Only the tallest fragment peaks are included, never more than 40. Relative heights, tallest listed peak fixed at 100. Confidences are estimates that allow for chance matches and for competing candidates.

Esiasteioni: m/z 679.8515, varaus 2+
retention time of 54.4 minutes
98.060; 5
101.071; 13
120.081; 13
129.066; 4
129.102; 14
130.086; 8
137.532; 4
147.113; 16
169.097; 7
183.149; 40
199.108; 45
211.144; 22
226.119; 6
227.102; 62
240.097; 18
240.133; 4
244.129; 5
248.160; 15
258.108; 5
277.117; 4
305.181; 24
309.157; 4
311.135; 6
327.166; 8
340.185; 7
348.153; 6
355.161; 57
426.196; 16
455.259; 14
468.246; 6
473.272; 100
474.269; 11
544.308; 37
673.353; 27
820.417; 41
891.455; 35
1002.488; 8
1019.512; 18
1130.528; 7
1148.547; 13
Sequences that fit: {"LPEQAFEAPAGTK": "98%"}
Share of listed intensity explained: 94%
Bond coverage: 10 of 12
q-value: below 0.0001
Observed mass: 1357.688 Da
Order taken from the database: L1-P2, P9-A10
Assignments:
98.060; 5 <none>
101.071; 13 <Q immonium>
120.081; 13 <F immonium>
129.066; 4 <int. AG>
129.102; 14 <y1-H2O>
130.086; 8 <y1-NH3>
137.532; 4 <none>
147.113; 16 <y1>
169.097; 7 <int. AP>
183.149; 40 <a2>
199.108; 45 <int. PE-CO>
211.144; 22 <b2>
226.119; 6 <int. PAG>
227.102; 62 <int. PE>
240.097; 18 <int. EQ-H2O>
240.133; 4 <int. APA>
244.129; 5 <none>
248.160; 15 <y2>
258.108; 5 <int. EQ>
277.117; 4 <int. FE>
305.181; 24 <y3>
309.157; 4 <none>
311.135; 6 <none>
327.166; 8 <int. PAGT>
340.185; 7 <b3>
348.153; 6 <int. AFE>
355.161; 57 <int. PEQ>
426.196; 16 <int. PEQA>
455.259; 14 <y5-H2O>
468.246; 6 <b4>
473.272; 100 <y5>
474.269; 11 <none>
544.308; 37 <y6>
673.353; 27 <y7>
820.417; 41 <y8>
891.455; 35 <y9>
1002.488; 8 <y10-NH3>
1019.512; 18 <y10>
1130.528; 7 <none>
1148.547; 13 <y11>

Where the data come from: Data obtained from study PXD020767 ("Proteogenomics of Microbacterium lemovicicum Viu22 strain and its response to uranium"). This one is from Microbacterium sp. LEw-1055. Proteins separated by SDS-PAGE, bands sliced and digested with trypsin; peptides analysed by nanoLC-MS/MS on a Q Exactive HF with a 180-min gradient. Recorded for this sample: strain: Viu22. Proteins were proteolysed with trypsin. Measurements were performed with Q Exactive HF as the instrument.